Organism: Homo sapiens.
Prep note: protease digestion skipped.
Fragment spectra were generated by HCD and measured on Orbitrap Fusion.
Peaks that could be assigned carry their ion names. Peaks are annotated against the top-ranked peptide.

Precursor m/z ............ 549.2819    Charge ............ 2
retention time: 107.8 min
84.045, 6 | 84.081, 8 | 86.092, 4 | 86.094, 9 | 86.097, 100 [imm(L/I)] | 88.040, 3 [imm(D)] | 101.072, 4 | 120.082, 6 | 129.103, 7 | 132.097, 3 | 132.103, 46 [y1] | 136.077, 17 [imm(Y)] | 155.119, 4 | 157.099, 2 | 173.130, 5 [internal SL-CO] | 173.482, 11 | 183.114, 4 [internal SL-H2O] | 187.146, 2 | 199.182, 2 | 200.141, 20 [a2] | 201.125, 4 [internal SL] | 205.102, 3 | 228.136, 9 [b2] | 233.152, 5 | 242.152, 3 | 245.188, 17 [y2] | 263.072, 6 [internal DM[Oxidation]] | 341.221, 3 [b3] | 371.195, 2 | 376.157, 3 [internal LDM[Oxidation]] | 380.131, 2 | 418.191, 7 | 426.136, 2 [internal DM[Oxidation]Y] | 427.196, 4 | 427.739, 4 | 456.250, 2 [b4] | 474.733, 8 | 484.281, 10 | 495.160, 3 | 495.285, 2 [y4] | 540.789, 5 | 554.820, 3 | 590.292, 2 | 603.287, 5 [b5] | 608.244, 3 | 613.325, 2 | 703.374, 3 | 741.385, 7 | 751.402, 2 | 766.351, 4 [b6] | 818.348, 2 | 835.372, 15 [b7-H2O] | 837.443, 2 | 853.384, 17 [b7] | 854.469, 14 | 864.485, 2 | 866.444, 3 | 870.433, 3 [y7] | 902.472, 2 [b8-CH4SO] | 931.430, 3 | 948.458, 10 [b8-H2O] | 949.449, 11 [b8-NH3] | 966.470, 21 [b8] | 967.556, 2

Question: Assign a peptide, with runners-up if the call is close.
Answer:
* NLLDM[Oxidation]YSLL (0.99)

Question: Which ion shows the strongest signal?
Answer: The annotation at m/z 86.097 is imm(L/I), which stands for the immonium ion of leucine or isoleucine.

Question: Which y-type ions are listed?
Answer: y1, y2, y4 and y7.

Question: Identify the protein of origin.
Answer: Transcription termination factor 2 (TTF2, Q9UNY4), residues 772 to 780.